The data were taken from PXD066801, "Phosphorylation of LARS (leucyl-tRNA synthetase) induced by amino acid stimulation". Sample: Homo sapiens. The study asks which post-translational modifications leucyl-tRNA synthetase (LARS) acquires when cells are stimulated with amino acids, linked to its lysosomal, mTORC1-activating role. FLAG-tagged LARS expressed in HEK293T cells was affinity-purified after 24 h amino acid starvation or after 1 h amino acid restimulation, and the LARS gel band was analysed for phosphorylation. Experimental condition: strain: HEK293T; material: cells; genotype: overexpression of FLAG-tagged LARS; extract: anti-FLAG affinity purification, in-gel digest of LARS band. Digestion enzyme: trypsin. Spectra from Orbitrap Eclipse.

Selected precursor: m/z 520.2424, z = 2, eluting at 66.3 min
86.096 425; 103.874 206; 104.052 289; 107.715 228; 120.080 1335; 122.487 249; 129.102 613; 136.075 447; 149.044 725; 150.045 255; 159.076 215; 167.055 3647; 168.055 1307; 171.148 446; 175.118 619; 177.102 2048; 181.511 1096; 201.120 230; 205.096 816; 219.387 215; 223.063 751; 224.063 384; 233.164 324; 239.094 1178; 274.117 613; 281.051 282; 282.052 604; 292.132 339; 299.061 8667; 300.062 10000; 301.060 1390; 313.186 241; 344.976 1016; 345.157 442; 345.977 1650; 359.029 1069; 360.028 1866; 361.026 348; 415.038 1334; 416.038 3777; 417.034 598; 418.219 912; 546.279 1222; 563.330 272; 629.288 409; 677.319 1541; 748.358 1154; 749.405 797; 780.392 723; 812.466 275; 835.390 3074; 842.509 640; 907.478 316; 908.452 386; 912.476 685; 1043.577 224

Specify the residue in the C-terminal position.
Arginine, symbol R.

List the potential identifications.
GFSAMQGWR, probability 99%

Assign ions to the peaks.
ion	m/z
imm(M)	104.05
imm(F)	120.08
y1	175.12
a2	177.10
b2	205.10
b3-H2O	274.12
b3	292.13
b4-H2O	345.16
y3	418.22
y4	546.28
y5	677.32
y6	748.36
y7	835.39

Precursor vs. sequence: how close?
The expected m/z is 520.2425, making the error -0.3 ppm.